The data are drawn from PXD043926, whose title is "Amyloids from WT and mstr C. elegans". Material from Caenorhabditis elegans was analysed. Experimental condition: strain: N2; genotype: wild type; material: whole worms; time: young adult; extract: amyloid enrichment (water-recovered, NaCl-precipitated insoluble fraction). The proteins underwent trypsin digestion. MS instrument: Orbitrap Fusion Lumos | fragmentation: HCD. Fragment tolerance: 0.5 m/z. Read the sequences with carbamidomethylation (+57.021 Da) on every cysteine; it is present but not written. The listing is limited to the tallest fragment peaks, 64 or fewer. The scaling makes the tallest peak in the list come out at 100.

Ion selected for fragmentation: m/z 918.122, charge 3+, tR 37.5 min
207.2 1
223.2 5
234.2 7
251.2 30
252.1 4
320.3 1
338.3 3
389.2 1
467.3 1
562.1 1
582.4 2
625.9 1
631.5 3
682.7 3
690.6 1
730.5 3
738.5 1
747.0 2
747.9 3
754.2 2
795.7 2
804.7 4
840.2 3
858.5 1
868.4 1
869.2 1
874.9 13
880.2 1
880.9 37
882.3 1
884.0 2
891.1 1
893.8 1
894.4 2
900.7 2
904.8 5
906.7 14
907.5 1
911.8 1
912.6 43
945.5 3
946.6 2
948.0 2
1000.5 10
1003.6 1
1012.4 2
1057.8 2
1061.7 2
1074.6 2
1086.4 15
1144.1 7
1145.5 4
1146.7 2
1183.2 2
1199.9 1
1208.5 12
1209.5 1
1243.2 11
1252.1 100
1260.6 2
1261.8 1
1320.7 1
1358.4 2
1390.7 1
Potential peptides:
1. LHSEN[Deamidated]GDLVRQLEDAESQVNQLTR, very likely
PTMs: deamidation on N5
Calculated mass: 2751.3424 Da
Cleavages seen: 14 of 23
Source protein: Myosin-4 (unc-54, P02566)
Position in protein: 1289-1312
Protein's organism: Caenorhabditis elegans
Precursor neutral mass: 2751.344 Da
Order not shown by the fragments: E4-N5, G6-D7, L8-V9, R10-L12, N20-R24
Marked peaks: 223.2 a2; 251.2 b2; 338.3 b3; 631.5 y5; 682.7 b12++; 730.5 y6; 747.0 b13++; 804.7 b14++; 840.2 b15++; 880.9 y23+++; 894.4 y15++; 904.8 b16++; 945.5 y8; 948.0 b17++; 1000.5 y17++; 1012.4 b18++; 1086.4 y19++; 1145.5 y10; 1146.7 y10 13C; 1208.5 y21++; 1260.6 y11; 1261.8 y11 13C